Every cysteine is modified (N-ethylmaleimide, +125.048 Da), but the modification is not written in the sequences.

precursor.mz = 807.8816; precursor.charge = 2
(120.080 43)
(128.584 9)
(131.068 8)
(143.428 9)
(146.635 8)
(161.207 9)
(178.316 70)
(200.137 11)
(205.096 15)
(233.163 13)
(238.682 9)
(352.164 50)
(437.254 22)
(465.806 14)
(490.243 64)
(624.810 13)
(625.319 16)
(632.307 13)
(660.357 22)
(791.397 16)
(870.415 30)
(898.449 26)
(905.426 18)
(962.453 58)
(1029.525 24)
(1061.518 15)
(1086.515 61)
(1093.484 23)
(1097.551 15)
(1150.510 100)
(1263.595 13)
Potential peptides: {"FGFIGMGNMGLPM[+15.9949]AR": "near certain, 99%"}
PTMs: oxidation on M13 | Cleavages seen: 9 of 14 | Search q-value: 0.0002 | Order not shown by the fragments: F1-G2, G10-L11, P12-R15
Annotation: 120.080 F immonium; 205.096 b2; 352.164 b3; 490.243 y4; 632.307 y12++; 660.357 y6; 791.397 y7; 898.449 y9-CH4SO; 905.426 y8; 962.453 y9; 1086.515 y11-CH4SO; 1093.484 y10; 1150.510 y11; 1263.595 y12

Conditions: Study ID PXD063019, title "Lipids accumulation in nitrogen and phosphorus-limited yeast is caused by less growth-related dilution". The study's record names Yarrowia lipolytica and Rhodotorula toruloides. The sample: strain: IFO0880; material: cells; method: label-free data-dependent acquisition, Orbitrap Fusion Lumos. The sample was digested using trypsin. Peptide fragmentation: HCD.